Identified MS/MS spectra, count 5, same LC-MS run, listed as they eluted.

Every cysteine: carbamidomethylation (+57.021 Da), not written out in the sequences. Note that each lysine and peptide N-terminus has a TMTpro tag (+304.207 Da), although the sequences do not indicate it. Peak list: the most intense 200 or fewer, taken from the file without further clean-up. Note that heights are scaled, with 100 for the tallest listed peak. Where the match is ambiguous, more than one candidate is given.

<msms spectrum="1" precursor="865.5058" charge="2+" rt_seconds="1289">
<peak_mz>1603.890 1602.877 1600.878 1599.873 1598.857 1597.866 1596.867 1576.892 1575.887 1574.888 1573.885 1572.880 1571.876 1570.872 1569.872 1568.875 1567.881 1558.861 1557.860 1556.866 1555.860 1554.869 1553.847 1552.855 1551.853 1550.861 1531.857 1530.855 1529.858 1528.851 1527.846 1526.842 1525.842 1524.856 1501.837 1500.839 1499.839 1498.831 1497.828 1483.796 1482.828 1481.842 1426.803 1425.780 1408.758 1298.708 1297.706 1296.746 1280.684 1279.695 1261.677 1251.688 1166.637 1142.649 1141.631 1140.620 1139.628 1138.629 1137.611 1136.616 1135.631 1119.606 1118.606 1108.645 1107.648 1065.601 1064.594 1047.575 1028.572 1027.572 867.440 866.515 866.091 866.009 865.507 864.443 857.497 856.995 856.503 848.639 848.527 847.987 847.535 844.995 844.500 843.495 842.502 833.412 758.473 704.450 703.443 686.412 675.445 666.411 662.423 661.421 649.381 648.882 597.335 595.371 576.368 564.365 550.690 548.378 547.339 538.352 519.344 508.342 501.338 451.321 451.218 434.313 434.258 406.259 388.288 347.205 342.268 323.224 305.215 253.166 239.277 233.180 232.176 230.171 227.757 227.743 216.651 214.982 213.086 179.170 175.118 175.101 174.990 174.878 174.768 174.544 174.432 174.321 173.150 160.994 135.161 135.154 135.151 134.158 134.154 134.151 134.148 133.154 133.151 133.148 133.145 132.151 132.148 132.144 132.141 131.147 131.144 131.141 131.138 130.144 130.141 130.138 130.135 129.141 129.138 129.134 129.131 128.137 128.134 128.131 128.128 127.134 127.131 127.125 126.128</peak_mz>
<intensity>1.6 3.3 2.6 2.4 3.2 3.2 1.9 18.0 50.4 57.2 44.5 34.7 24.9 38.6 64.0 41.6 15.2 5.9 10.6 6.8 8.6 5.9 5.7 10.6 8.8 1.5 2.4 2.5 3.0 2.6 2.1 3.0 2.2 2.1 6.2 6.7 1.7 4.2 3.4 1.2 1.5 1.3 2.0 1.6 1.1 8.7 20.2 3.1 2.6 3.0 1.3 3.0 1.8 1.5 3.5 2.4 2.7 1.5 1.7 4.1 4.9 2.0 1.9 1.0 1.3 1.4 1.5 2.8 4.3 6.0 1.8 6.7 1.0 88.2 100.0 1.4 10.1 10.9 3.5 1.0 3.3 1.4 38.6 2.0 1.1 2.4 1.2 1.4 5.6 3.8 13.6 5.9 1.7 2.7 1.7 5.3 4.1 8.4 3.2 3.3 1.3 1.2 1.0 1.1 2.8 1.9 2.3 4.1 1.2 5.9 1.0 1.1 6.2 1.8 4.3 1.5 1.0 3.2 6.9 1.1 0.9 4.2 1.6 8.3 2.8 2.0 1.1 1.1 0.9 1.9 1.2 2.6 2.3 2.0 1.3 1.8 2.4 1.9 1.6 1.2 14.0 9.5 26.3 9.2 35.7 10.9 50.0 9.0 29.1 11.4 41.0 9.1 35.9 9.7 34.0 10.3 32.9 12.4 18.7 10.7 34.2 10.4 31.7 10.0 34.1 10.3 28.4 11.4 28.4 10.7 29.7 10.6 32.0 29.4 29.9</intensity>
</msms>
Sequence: EIRPTYAGSK (0.99)
Molecular formula: C65[13C]14H130N16[15N]4O22
Intensity explained: 60%
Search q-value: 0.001
Explained peaks:
y1	451.321
y2	538.352
y3	595.371
y4	666.411
y7	1027.572
y9	1296.746
y9^2	648.882
b1	434.258
b2	547.339
b3	703.443
b6	1064.594
b7	1135.631
b9	1279.695
y8-NH3	1166.637
b3-NH3	686.412
b6-NH3	1047.575
b7-NH3	1118.606
b9-H2O	1261.677
a1	406.259
a2	519.344
a3	675.445
a7	1107.648
precursor-H2O^2	856.503
precursor-NH3^2	856.995
precursor^2	865.507
whole tag	305.215
reporter ion	126.128
reporter ion	127.125
reporter ion	127.131
reporter ion	127.134
reporter ion	128.128
reporter ion	128.131
reporter ion	128.134
reporter ion	128.137
reporter ion	129.131
reporter ion	129.134
reporter ion	129.138
reporter ion	129.141
reporter ion	130.135
reporter ion	130.138
reporter ion	130.141
reporter ion	130.144
reporter ion	131.138
reporter ion	131.141
reporter ion	131.144
reporter ion	131.147
reporter ion	132.141
reporter ion	132.144
reporter ion	132.148
reporter ion	132.151
reporter ion	133.145
reporter ion	133.148
reporter ion	133.151
reporter ion	133.154
reporter ion	134.148
reporter ion	134.151
reporter ion	134.154
reporter ion	134.158
reporter ion	135.151
reporter ion	135.154
reporter ion	135.161
y9^2+i	649.381
b3+i	704.450
precursor-NH3^2+i	857.497
precursor^2+i	866.009
precursor^2+2i	866.515
y7+i	1028.572
b6+i	1065.601
a7+i	1108.645
b7-NH3+i	1119.606

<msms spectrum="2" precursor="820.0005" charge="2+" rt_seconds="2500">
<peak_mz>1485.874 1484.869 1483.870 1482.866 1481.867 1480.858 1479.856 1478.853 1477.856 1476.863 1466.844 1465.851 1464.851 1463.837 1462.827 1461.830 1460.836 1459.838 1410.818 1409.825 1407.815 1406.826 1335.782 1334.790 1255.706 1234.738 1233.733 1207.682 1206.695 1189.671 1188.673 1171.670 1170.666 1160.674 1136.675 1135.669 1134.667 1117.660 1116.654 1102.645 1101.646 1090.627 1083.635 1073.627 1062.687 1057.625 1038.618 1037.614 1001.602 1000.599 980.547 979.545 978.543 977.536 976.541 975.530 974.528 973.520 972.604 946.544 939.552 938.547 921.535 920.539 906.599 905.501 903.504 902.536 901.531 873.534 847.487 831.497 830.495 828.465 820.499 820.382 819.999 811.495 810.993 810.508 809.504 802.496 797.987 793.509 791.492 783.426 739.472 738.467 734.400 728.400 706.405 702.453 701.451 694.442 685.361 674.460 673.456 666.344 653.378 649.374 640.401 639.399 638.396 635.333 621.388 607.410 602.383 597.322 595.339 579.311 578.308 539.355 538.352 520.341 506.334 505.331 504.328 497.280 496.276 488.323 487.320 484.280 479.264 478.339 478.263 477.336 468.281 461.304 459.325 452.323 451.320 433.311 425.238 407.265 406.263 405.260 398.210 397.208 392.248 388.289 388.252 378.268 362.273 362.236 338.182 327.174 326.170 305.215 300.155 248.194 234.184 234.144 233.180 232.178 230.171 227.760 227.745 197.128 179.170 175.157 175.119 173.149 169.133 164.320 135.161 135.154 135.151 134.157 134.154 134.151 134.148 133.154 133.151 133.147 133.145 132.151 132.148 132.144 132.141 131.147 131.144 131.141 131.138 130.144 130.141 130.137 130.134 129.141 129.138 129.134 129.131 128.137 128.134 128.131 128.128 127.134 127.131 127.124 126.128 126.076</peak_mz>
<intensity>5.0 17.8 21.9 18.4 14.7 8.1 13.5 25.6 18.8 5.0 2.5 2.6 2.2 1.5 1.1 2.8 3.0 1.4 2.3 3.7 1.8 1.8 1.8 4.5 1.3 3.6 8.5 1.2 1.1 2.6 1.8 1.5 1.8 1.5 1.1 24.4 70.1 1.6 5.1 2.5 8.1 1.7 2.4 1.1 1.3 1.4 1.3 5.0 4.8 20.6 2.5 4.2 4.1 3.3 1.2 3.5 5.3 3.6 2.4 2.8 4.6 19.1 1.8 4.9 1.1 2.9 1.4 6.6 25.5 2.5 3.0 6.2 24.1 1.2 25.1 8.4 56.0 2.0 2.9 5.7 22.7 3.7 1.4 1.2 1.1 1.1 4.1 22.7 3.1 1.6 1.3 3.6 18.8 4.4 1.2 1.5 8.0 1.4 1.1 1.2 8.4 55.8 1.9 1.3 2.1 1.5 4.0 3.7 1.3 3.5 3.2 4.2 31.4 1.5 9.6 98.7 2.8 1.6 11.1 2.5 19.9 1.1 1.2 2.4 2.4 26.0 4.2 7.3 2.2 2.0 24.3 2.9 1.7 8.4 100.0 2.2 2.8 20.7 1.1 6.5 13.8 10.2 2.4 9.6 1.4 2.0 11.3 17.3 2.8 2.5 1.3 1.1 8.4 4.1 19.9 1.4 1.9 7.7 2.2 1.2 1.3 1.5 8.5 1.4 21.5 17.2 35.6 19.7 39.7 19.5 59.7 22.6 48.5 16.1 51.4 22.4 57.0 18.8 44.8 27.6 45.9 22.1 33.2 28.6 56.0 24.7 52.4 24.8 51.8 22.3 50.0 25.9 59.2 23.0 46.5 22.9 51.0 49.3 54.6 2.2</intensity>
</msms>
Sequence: TVPVEAVTSK (0.99)
Molecular formula: C61[13C]14H129N13[15N]4O22
Intensity explained: 85%
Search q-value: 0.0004
Explained peaks:
y1	451.320
y2	538.352
y3	639.399
y4	738.467
y5	809.504
y5^2	405.260
y6	938.547
y7	1037.614
y8	1134.667
y9	1233.733
b1	406.263
b2	505.331
b3	602.383
b4	701.451
b5	830.495
b6	901.531
b7	1000.599
b8	1101.646
b9	1188.673
y1-H2O	433.311
y2-H2O	520.341
y3-H2O	621.388
y5-H2O	791.492
y6-H2O	920.539
y8-H2O	1116.654
b2-H2O	487.320
b8-H2O	1083.635
b9-H2O	1170.666
a1	378.268
a2	477.336
a4	673.456
a5	802.496
a6	873.534
a7	972.604
precursor-H2O^2	810.993
precursor^2	819.999
internal VP-CO	169.133
internal VP	197.128
internal VEA	300.155
internal PVE	326.170
internal PVEA	397.208
internal VPVE	425.238
internal PVEAV	496.276
internal PVEAVT	597.322
whole tag	305.215
reporter ion	126.128
reporter ion	127.124
reporter ion	127.131
reporter ion	127.134
reporter ion	128.128
reporter ion	128.131
reporter ion	128.134
reporter ion	128.137
reporter ion	129.131
reporter ion	129.134
reporter ion	129.138
reporter ion	129.141
reporter ion	130.134
reporter ion	130.137
reporter ion	130.141
reporter ion	130.144
reporter ion	131.138
reporter ion	131.141
reporter ion	131.144
reporter ion	131.147
reporter ion	132.141
reporter ion	132.144
reporter ion	132.148
reporter ion	132.151
reporter ion	133.145
reporter ion	133.147
reporter ion	133.151
reporter ion	133.154
reporter ion	134.148
reporter ion	134.151
reporter ion	134.154
reporter ion	134.157
reporter ion	135.151
reporter ion	135.154
reporter ion	135.161
internal PVE+i	327.174
internal PVEA+i	398.210
b1+i	407.265
y1+i	452.323
a2+i	478.339
b2-H2O+i	488.323
internal PVEAV+i	497.280
b2+i	506.334
y2+i	539.355
y3+i	640.401
a4+i	674.460
b4+i	702.453
y4+i	739.472
y5+i	810.508
precursor-H2O^2+i	811.495
precursor^2+i	820.499
b5+i	831.497
b6+i	902.536
y6-H2O+i	921.535
y6+i	939.552
b7+i	1001.602
y7+i	1038.618
b8+i	1102.645
y8-H2O+i	1117.660
y8+i	1135.669
y8+2i	1136.675
b9-H2O+i	1171.670
b9+i	1189.671
y9+i	1234.738

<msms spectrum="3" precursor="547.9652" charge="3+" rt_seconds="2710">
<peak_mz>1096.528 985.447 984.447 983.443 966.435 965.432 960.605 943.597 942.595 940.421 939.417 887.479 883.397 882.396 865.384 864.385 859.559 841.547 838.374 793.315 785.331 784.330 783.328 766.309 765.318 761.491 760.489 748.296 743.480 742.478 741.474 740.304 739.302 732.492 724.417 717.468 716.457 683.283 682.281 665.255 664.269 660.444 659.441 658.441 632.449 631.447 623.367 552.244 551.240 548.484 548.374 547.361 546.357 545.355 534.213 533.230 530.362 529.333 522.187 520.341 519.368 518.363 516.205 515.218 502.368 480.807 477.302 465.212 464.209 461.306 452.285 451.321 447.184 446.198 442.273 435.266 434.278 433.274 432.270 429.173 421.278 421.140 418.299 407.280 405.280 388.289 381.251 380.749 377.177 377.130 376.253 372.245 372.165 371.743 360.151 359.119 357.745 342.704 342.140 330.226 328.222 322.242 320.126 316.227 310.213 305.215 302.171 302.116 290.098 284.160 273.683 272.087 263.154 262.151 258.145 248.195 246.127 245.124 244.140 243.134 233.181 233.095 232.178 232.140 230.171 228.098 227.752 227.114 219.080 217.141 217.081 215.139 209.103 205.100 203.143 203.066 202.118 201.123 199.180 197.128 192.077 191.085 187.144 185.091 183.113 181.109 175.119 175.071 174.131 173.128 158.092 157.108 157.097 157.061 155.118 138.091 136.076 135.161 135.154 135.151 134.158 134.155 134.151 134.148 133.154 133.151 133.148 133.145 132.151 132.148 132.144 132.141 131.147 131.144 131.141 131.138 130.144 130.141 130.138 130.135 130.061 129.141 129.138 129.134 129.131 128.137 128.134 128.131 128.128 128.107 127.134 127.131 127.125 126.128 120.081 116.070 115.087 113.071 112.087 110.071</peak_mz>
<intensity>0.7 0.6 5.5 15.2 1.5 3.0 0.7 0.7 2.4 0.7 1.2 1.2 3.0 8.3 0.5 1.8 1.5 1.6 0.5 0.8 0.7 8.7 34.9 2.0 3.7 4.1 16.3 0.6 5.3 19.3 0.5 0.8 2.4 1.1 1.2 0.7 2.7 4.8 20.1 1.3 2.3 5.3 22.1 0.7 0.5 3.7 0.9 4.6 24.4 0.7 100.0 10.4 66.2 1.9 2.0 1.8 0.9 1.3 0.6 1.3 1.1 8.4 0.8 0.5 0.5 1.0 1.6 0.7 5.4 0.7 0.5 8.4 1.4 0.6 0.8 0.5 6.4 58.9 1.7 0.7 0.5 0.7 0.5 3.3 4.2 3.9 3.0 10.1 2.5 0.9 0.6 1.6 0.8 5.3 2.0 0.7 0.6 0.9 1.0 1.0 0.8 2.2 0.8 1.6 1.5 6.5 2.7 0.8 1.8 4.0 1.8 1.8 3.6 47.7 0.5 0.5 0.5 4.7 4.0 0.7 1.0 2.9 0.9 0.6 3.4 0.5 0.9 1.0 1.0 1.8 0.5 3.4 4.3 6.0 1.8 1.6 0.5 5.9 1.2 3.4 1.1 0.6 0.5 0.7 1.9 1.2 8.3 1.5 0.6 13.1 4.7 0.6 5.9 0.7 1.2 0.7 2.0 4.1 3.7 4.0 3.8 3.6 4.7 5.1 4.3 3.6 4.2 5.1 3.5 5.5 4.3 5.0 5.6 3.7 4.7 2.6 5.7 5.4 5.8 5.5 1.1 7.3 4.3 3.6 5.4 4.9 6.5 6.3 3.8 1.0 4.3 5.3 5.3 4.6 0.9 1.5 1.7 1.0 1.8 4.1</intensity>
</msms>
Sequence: QLITVTMSSDSR (0.99)
Molecular formula: C62[13C]7H121N17[15N]2O24S
Intensity explained: 76%
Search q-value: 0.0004
Explained peaks:
y1	175.119
y2	262.151
y3	377.177
y4	464.209
y5	551.240
y6	682.281
y7	783.328
y8	882.396
y9	983.443
y10	1096.528
b1	433.274
b2	546.357
b3	659.441
b4	760.489
b5	859.559
b6	960.605
y1-H2O	157.108
y1-NH3	158.092
y2-H2O	244.140
y2-NH3	245.124
y3-NH3	360.151
y4-H2O	446.198
y4-NH3	447.184
y5-H2O	533.230
y5-NH3	534.213
y6-H2O	664.269
y6-NH3	665.255
y7-H2O	765.318
y7-NH3	766.309
y8-H2O	864.385
y9-H2O	965.432
b2-NH3	529.333
b4-H2O	742.478
b5-H2O	841.547
b6-H2O	942.595
a1	405.280
a2	518.363
a3	631.447
a4	732.492
internal SS-H2O	157.061
internal TV-CO	173.128
internal SS	175.071
internal TV-H2O	183.113
internal IT-CO	187.144
internal MS-CO	191.085
internal IT-H2O	197.128
internal TV	201.123
internal SD	203.066
internal TM-CO	205.100
internal IT	215.139
internal MS	219.080
internal TM	233.095
internal SSD-H2O	272.087
internal TVT-H2O	284.160
internal SSD	290.098
internal TMS-H2O	302.116
internal TVT	302.171
internal LIT-H2O	310.213
internal TMS	320.126
internal LIT	328.222
internal SSDS	377.130
internal MSSD	421.140
immonium R-NH3	112.087
whole tag	305.215
reporter ion	126.128
reporter ion	127.125
reporter ion	127.131
reporter ion	127.134
reporter ion	128.128
reporter ion	128.131
reporter ion	128.134
reporter ion	128.137
reporter ion	129.131
reporter ion	129.134
reporter ion	129.138
reporter ion	129.141
reporter ion	130.135
reporter ion	130.138
reporter ion	130.141
reporter ion	130.144
reporter ion	131.138
reporter ion	131.141
reporter ion	131.144
reporter ion	131.147
reporter ion	132.141
reporter ion	132.144
reporter ion	132.148
reporter ion	132.151
reporter ion	133.145
reporter ion	133.148
reporter ion	133.151
reporter ion	133.154
reporter ion	134.148
reporter ion	134.151
reporter ion	134.155
reporter ion	134.158
reporter ion	135.151
reporter ion	135.154
reporter ion	135.161
internal TV-CO+i	174.131
y2-NH3+i	246.127
y2+i	263.154
b1+i	434.278
y4+i	465.212
a2+i	519.368
b2+i	547.361
y5+i	552.244
a3+i	632.449
b3+i	660.444
y6+i	683.283
b4-H2O+i	743.480
b4+i	761.491
y7+i	784.330
y7+2i	785.331
y8-H2O+i	865.384
y8+i	883.397
b6-H2O+i	943.597
y9-H2O+i	966.435
y9+i	984.447
y9+2i	985.447

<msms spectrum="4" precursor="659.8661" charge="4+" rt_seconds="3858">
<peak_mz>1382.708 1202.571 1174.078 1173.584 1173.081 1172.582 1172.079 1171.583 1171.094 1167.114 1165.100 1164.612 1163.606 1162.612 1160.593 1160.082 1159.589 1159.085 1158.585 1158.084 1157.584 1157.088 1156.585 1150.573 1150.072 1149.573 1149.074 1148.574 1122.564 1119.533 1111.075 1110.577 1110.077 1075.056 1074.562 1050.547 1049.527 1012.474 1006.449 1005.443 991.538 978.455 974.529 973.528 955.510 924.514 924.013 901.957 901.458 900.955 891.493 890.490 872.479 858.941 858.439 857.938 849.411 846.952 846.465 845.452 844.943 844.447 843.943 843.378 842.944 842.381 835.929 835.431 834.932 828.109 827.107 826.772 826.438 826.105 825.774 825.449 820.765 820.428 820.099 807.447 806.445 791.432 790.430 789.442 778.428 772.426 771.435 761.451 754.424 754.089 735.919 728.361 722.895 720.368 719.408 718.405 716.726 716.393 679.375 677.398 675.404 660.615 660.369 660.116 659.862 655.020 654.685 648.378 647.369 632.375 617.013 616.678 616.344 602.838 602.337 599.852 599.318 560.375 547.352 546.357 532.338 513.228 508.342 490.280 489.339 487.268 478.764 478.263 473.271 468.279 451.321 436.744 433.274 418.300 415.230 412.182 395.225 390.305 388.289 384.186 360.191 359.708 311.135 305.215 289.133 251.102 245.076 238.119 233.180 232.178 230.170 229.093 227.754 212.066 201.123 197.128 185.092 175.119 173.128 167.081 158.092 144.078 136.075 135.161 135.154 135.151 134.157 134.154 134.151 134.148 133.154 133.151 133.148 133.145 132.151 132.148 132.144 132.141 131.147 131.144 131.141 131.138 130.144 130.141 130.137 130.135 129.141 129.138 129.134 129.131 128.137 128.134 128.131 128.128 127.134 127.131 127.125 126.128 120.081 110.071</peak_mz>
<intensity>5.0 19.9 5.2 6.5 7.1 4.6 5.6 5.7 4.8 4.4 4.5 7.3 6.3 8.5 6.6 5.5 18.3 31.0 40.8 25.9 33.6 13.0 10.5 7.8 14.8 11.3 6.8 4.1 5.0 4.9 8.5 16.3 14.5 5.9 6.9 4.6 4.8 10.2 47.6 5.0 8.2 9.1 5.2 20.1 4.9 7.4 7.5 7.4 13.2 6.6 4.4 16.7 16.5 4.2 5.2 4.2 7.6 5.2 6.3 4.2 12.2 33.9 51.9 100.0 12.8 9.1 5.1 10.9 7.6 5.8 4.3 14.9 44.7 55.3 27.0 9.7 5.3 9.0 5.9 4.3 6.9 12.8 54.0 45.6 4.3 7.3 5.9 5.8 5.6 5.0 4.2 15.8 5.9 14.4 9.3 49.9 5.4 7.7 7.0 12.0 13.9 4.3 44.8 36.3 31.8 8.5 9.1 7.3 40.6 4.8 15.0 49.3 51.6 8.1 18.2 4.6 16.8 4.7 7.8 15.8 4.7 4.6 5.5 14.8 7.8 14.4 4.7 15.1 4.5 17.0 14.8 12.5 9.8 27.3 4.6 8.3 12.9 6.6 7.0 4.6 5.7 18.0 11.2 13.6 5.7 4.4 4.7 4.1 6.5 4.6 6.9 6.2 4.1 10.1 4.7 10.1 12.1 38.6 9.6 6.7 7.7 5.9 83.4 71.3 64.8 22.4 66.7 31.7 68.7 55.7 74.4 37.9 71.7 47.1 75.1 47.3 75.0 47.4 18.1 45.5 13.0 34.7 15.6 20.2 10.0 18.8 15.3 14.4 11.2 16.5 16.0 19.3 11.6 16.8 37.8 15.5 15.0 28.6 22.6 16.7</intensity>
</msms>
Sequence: LAADDFRVKYETELAMR (0.99)
Molecular formula: C105[13C]14H192N26[15N]4O34S
Intensity explained: 56%
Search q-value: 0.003
Explained peaks:
y1	175.119
y4	490.280
y6	720.368
y7	849.411
y8	1012.474
y9^2	722.895
y10^2	772.426
y12^2	924.013
y12^3	616.344
y13^3	654.685
y15^2	1074.562
y16^2	1110.077
b1	418.300
b2	489.339
b3	560.375
b4	675.404
b5	790.430
b13^3	716.393
b14^3	754.089
y1-NH3	158.092
y2-NH3	289.133
a1	390.305
precursor^4	659.862
immonium F	120.081
immonium Y	136.075
whole tag	305.215
reporter ion	126.128
reporter ion	127.125
reporter ion	127.131
reporter ion	127.134
reporter ion	128.128
reporter ion	128.131
reporter ion	128.134
reporter ion	128.137
reporter ion	129.131
reporter ion	129.134
reporter ion	129.138
reporter ion	129.141
reporter ion	130.135
reporter ion	130.137
reporter ion	130.141
reporter ion	130.144
reporter ion	131.138
reporter ion	131.141
reporter ion	131.144
reporter ion	131.147
reporter ion	132.141
reporter ion	132.144
reporter ion	132.148
reporter ion	132.151
reporter ion	133.145
reporter ion	133.148
reporter ion	133.151
reporter ion	133.154
reporter ion	134.148
reporter ion	134.151
reporter ion	134.154
reporter ion	134.157
reporter ion	135.151
reporter ion	135.154
reporter ion	135.161
y12^3+i	616.678
y12^3+2i	617.013
y13^3+i	655.020
precursor^4+i	660.116
precursor^4+2i	660.369
precursor^4+3i	660.615
b13^3+i	716.726
b14^3+i	754.424
b5+i	791.432
y12^2+i	924.514
y15^2+i	1075.056
y16^2+i	1110.577
y16^2+2i	1111.075

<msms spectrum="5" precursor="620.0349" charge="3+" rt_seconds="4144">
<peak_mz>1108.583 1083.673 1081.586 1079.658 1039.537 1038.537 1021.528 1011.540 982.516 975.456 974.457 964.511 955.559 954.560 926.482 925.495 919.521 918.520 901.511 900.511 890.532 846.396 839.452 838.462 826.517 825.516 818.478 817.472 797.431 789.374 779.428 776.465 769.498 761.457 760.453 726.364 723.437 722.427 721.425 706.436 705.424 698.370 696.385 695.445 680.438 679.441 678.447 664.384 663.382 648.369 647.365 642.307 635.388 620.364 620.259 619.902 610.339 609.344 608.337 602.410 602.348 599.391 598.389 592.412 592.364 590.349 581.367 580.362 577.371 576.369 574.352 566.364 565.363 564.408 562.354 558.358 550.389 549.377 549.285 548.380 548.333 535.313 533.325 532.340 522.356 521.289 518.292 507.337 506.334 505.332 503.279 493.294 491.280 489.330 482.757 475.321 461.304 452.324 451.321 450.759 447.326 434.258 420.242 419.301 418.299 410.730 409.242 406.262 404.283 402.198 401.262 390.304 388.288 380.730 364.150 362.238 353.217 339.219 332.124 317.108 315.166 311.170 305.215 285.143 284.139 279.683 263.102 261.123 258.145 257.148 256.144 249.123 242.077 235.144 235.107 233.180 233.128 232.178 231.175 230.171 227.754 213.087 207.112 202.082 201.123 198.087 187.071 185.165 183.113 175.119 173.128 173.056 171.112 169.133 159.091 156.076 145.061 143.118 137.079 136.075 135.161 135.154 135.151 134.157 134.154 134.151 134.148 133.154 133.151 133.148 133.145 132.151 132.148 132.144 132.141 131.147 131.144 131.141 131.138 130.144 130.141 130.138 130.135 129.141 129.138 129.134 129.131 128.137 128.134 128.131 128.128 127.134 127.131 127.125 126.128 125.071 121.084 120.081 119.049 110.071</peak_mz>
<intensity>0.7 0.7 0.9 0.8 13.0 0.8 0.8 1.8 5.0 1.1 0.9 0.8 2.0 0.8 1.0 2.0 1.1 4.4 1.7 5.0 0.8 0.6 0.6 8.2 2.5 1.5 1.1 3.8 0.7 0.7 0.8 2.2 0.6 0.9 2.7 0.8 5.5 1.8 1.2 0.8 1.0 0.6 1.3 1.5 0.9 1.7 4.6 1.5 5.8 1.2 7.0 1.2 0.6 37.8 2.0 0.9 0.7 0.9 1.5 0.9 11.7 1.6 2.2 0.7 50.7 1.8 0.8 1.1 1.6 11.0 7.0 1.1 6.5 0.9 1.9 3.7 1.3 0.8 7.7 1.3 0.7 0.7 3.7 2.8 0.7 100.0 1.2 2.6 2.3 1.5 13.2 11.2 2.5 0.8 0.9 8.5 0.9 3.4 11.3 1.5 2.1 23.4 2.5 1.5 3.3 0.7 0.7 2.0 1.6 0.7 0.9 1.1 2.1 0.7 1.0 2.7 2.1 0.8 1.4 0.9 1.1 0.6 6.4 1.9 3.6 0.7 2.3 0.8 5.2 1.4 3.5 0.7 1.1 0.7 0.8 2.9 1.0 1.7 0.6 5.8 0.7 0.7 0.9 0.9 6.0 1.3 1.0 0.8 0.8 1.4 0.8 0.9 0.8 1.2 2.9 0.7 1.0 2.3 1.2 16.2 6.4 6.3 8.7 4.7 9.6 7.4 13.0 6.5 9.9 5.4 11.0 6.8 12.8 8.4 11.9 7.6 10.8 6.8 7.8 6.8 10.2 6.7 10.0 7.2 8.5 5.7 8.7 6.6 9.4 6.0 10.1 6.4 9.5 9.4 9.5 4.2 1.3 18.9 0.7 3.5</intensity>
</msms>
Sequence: LGGDLGTYVINK (0.99)
Molecular formula: C72[13C]14H142N16[15N]4O24
Intensity explained: 44%
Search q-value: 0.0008
Explained peaks:
y1	451.321
y2	565.363
y3	678.447
b1	418.299
b2	475.321
b3	532.340
b4	647.365
b5	760.453
b6	817.472
b7	918.520
b8	1081.586
y2-NH3	548.333
b7-H2O	900.511
a1	390.304
a2	447.326
a7	890.532
immonium Y	136.075
whole tag	305.215
reporter ion	126.128
reporter ion	127.125
reporter ion	127.131
reporter ion	127.134
reporter ion	128.128
reporter ion	128.131
reporter ion	128.134
reporter ion	128.137
reporter ion	129.131
reporter ion	129.134
reporter ion	129.138
reporter ion	129.141
reporter ion	130.135
reporter ion	130.138
reporter ion	130.141
reporter ion	130.144
reporter ion	131.138
reporter ion	131.141
reporter ion	131.144
reporter ion	131.147
reporter ion	132.141
reporter ion	132.144
reporter ion	132.148
reporter ion	132.151
reporter ion	133.145
reporter ion	133.148
reporter ion	133.151
reporter ion	133.154
reporter ion	134.148
reporter ion	134.151
reporter ion	134.154
reporter ion	134.157
reporter ion	135.151
reporter ion	135.154
reporter ion	135.161
immonium Y+i	137.079
b1+i	419.301
y1+i	452.324
y2+i	566.364
b4+i	648.369
b5+i	761.457
b6+i	818.478
b7-H2O+i	901.511
b7+i	919.521

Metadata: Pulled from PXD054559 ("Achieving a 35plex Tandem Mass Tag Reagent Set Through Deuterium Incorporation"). Material from Homo sapiens was analysed. Protein cleavage by trypsin. Spectra were acquired by HCD fragmentation.